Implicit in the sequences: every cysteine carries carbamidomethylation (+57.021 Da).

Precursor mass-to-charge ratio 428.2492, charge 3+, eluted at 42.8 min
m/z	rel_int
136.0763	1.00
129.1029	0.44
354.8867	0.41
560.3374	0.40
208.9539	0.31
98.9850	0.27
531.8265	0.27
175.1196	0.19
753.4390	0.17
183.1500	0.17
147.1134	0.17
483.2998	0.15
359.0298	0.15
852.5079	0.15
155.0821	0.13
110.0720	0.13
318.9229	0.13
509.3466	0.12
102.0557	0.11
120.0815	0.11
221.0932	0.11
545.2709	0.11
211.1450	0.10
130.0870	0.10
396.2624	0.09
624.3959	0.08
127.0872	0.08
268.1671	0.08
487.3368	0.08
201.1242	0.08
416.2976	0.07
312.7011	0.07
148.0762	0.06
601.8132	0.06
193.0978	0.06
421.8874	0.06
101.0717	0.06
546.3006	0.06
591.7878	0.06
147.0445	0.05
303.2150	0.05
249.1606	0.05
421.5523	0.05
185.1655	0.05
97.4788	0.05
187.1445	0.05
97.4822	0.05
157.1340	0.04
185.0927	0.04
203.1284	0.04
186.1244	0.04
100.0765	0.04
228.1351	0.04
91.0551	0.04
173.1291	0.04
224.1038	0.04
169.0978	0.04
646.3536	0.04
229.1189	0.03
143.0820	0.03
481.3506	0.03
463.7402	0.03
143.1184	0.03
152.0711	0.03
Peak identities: immonium Y 136.08 | y9^3+ 354.89 | y10^2+ 560.34 | y9^2+ 531.83 | y1 175.12 | y6 753.44 | int. PI-28 183.15 | y8^2+ 483.30 | y7 852.51 | int. GP 155.08 | immonium H 110.07 | immonium E 102.06 | b2 221.09 | int. PI 211.15 | y5 624.40 | int. GP-28 127.09 | int. GPI 268.17 | y4 487.34 | int. VE-28 201.12 | y3 416.30 | y5^2+ 312.70 | a2 193.10 | b10-17^2+ 546.30 | y2 303.22 | int. VE 229.12
Hits:
- YGPIVEHAIKR, 99%
Mods: none; Chemical formula: C59H95N17O15; Explained intensity: 57%; Bond coverage: 10 of 10; Neutral mass: 1281.726 Da; Stretches of unproven order: none

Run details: Enzyme: trypsin. MS instrument: Q Exactive | fragmentation: HCD.